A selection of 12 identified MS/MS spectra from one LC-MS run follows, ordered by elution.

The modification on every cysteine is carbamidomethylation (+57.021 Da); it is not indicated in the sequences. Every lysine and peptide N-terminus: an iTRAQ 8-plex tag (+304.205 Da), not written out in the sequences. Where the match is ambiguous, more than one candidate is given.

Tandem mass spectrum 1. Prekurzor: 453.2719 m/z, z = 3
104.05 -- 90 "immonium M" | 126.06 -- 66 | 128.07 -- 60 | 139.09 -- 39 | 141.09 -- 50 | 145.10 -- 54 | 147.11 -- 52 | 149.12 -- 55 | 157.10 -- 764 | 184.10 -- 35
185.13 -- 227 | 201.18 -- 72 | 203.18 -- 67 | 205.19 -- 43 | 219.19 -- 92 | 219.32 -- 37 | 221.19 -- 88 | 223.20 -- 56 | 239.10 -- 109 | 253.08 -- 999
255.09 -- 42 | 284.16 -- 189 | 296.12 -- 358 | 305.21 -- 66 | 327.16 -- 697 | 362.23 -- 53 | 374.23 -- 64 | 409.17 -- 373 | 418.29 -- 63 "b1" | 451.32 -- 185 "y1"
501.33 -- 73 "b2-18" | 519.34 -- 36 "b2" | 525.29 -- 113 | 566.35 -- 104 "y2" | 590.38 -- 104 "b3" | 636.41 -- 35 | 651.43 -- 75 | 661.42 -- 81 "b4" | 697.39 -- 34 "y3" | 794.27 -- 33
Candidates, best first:
1. LTAAMDK (prob. 90%)
Mods: only the fixed ones
Chemical formula: C45[13C]14H104N14[15N]2O17S
Calculated mass: 1356.7896 Da
Error: +3.1 ppm
Bonds covered: 6 of 6

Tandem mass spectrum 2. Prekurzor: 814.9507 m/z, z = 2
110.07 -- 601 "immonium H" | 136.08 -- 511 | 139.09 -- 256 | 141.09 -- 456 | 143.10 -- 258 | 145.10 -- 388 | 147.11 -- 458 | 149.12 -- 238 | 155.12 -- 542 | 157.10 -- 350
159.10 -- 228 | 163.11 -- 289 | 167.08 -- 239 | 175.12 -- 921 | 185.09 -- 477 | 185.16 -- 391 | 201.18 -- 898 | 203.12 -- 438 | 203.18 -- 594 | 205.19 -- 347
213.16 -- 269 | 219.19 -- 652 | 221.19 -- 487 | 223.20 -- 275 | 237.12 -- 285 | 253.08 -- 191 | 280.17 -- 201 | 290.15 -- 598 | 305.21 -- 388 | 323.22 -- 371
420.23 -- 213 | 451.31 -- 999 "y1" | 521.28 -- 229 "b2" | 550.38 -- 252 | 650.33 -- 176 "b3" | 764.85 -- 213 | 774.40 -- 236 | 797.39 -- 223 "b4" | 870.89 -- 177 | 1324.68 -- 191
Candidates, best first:
1. TDEFPHFK (prob. 90%)
Mods: only the fixed ones
Chemical formula: C62[13C]14H113N17[15N]2O20
Calculated mass: 1627.8820 Da
Error: +3.0 ppm
Bonds covered: 4 of 7

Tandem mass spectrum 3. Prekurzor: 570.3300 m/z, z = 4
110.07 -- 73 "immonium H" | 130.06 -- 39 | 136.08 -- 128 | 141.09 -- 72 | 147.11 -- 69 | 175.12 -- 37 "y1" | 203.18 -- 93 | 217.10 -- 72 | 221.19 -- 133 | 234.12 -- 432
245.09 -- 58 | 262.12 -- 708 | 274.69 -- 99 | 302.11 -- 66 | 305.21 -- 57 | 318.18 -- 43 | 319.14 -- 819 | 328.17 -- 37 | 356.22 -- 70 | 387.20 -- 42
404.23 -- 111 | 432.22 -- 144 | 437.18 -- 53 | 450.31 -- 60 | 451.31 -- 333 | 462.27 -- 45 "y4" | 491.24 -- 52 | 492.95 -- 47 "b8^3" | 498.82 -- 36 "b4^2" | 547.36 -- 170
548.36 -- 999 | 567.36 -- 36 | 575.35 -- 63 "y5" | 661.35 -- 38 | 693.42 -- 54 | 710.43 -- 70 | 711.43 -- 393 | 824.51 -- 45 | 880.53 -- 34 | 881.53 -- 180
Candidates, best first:
1. KTGTHVEDQVLSSLR (prob. 90%)
Mods: only the fixed ones
Chemical formula: C84[13C]14H168N28[15N]2O31
Calculated mass: 2277.2902 Da
Error: +0.3 ppm
Bonds covered: 5 of 14

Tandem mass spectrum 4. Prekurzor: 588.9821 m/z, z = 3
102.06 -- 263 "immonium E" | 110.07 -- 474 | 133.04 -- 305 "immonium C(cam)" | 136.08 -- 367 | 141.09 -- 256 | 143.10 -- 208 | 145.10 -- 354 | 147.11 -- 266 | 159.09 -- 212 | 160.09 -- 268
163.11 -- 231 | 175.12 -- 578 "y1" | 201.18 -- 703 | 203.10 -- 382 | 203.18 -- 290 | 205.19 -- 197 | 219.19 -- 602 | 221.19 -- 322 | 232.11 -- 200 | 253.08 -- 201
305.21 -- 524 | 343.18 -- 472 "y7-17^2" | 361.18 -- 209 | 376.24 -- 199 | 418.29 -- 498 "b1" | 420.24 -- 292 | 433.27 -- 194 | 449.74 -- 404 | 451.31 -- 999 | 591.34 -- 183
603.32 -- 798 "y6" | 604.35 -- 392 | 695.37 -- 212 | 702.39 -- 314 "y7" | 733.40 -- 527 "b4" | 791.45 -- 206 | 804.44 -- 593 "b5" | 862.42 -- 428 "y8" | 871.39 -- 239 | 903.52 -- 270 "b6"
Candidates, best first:
1. LADEAVCVGTAQAR (prob. 99%)
Mods: only the fixed ones
Chemical formula: C66[13C]7H125N22[15N]O25S
Calculated mass: 1763.9143 Da
Error: +5.8 ppm
Bonds covered: 7 of 13

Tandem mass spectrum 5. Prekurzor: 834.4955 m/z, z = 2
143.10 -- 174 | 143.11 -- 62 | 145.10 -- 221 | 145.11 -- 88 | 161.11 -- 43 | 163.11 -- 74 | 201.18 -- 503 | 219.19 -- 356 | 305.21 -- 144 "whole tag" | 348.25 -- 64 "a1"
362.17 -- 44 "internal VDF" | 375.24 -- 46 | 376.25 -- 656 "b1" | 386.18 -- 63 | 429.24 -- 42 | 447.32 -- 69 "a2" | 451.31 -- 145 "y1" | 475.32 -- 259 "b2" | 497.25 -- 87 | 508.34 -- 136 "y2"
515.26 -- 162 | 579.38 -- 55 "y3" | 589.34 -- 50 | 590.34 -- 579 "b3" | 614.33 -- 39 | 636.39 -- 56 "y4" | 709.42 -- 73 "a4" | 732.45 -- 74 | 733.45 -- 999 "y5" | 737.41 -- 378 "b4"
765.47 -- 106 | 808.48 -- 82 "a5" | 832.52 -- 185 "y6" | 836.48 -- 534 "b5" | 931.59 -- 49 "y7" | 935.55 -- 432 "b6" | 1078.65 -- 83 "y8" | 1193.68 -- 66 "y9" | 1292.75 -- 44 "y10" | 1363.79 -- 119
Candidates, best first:
1. AVDFVVPGAGK (prob. 99%)
Mods: only the fixed ones
Chemical formula: C63[13C]14H126N18[15N]2O20
Calculated mass: 1666.9868 Da
Error: -6.2 ppm
Bonds covered: 10 of 10

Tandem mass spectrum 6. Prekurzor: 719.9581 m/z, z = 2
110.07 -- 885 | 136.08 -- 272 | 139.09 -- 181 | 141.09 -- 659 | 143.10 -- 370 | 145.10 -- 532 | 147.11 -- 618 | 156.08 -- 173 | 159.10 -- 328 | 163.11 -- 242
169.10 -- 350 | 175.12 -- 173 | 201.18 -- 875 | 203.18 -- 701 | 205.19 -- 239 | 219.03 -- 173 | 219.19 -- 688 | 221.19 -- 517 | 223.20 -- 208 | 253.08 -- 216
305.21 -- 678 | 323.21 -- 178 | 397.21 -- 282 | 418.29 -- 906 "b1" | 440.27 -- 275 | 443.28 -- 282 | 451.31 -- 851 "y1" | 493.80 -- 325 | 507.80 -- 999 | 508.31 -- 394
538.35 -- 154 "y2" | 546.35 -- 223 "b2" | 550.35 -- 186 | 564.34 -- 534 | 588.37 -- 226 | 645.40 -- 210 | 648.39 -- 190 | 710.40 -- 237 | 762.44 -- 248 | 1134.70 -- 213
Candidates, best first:
1. IQLLESK (prob. 90%)
Mods: only the fixed ones
Chemical formula: C51[13C]14H115N15[15N]2O18
Calculated mass: 1437.9016 Da
Error: +0.0 ppm
Bonds covered: 4 of 6

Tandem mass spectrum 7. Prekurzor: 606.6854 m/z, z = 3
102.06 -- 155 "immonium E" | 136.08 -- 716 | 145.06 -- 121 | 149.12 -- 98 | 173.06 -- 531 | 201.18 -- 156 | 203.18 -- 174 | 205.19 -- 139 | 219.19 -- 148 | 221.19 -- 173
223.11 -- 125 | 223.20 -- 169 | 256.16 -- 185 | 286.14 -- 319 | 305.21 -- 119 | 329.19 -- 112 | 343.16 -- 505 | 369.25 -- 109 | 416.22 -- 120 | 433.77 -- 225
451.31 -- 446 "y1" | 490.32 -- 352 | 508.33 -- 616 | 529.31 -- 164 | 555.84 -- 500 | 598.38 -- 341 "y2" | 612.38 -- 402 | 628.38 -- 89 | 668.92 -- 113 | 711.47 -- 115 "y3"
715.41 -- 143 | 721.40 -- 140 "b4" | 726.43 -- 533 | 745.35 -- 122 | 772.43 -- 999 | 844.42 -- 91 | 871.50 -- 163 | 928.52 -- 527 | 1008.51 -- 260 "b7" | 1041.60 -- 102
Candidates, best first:
1. TISDASEVLFK (prob. 90%)
Mods: only the fixed ones
Chemical formula: C68[13C]14H136N18[15N]2O25
Calculated mass: 1817.0396 Da
Error: -2.9 ppm
Bonds covered: 5 of 10

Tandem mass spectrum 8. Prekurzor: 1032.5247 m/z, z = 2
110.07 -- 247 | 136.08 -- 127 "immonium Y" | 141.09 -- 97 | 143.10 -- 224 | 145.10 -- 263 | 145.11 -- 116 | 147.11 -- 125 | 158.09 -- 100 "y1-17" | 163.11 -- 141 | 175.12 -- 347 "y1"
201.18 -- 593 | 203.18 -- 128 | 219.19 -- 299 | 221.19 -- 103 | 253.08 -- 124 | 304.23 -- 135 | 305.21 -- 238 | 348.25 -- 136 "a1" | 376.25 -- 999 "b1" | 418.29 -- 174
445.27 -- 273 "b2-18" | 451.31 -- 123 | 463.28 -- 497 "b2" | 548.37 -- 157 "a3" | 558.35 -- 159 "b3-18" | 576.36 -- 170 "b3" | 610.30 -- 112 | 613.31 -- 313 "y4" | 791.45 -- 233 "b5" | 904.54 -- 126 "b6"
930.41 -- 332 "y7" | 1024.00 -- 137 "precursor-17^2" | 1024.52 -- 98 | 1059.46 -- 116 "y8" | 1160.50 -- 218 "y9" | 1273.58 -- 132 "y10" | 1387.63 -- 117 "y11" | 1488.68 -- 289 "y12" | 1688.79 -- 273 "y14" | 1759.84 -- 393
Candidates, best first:
1. ASITNLTEGMEYQFR (prob. 99%)
Mods: only the fixed ones
Chemical formula: C83[13C]7H142N23[15N]O29S
Calculated mass: 2063.0300 Da
Error: +2.3 ppm
Bonds covered: 10 of 14

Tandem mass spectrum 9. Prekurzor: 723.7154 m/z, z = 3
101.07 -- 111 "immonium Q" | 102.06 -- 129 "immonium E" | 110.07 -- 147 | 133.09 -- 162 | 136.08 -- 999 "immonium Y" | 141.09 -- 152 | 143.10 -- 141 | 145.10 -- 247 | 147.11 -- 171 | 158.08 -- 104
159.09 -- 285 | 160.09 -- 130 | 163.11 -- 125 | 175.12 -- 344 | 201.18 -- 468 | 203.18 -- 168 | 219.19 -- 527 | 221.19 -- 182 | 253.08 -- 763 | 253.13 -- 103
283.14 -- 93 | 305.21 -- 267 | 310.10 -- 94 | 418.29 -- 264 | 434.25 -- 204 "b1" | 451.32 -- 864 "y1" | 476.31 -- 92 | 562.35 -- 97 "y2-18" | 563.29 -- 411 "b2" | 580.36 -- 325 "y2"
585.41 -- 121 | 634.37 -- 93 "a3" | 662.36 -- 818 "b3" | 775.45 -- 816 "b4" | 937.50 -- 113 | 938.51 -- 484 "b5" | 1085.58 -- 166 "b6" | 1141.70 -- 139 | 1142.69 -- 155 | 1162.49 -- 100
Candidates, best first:
1. EEVIYFFDNQEK (prob. 99%)
Mods: only the fixed ones
Chemical formula: C86[13C]14H149N21[15N]2O30
Calculated mass: 2168.1251 Da
Error: -0.3 ppm
Bonds covered: 8 of 11

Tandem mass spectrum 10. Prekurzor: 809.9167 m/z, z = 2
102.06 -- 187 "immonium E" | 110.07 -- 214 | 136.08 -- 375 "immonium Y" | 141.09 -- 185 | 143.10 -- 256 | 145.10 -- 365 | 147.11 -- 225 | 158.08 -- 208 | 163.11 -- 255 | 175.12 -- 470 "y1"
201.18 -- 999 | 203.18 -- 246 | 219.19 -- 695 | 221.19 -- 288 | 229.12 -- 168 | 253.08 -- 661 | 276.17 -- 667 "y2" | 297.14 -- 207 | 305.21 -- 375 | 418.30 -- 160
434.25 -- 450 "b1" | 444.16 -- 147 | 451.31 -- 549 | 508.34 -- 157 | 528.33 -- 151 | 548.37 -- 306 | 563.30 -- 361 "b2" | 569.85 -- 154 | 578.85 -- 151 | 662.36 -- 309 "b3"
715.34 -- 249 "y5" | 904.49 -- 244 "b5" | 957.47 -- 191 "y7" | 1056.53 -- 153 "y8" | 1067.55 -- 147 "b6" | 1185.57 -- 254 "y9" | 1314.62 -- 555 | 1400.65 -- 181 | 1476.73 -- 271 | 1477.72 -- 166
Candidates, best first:
1. EEVLEYFETR (prob. 99%)
Mods: only the fixed ones
Chemical formula: C66[13C]7H111N16[15N]O24
Calculated mass: 1617.8193 Da
Error: -0.3 ppm
Bonds covered: 7 of 9

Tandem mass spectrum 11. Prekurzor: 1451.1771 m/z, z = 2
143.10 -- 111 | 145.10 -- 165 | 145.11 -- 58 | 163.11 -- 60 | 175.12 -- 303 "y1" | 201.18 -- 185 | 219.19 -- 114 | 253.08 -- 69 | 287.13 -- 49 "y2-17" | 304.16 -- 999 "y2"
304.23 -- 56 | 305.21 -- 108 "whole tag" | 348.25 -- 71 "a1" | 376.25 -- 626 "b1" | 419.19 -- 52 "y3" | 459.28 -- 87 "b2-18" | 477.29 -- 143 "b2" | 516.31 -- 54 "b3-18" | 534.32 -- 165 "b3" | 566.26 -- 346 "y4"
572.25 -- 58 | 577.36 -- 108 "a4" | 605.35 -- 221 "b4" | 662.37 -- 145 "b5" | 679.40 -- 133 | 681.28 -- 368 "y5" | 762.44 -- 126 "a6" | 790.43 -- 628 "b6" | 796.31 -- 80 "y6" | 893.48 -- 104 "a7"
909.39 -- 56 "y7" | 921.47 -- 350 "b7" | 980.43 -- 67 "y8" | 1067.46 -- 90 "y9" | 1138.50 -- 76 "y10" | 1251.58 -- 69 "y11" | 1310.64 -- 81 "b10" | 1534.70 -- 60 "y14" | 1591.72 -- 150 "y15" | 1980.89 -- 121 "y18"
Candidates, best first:
1. ATGAGQMPYEGPGELASALDDFDER (prob. 99%)
Mods: only the fixed ones
Chemical formula: C117[13C]7H189N32[15N]O45S
Calculated mass: 2900.3441 Da
Error: -1.5 ppm
Bonds covered: 20 of 24

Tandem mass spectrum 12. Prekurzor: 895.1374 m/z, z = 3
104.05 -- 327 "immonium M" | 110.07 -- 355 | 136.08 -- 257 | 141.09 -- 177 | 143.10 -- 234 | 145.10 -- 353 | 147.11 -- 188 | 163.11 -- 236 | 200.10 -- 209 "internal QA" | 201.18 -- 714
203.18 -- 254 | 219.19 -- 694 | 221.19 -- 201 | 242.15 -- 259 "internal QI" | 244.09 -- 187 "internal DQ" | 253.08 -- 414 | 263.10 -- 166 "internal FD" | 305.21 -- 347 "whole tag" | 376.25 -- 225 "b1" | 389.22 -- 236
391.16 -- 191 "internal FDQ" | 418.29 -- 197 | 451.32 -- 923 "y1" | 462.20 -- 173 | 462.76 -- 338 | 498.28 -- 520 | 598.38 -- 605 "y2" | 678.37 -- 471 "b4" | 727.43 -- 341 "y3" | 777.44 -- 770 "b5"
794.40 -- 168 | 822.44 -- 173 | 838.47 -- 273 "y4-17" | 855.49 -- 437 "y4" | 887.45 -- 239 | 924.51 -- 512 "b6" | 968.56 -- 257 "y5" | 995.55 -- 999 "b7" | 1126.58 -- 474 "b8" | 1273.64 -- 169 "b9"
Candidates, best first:
1. ATSNVFAMFDQAQIQEFK (prob. 99%)
Mods: only the fixed ones
Chemical formula: C107[13C]14H187N29[15N]2O35S
Calculated mass: 2682.3937 Da
Error: -1.2 ppm
Bonds covered: 12 of 17

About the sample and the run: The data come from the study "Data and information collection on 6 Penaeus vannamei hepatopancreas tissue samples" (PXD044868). Biological source: Penaeus vannamei. Recorded for this sample: material: hepatopancreas; treatment: white spot syndrome virus infection; time: 12 h post infection. Proteolysis: trypsin. The spectra were recorded on Q Exactive HF.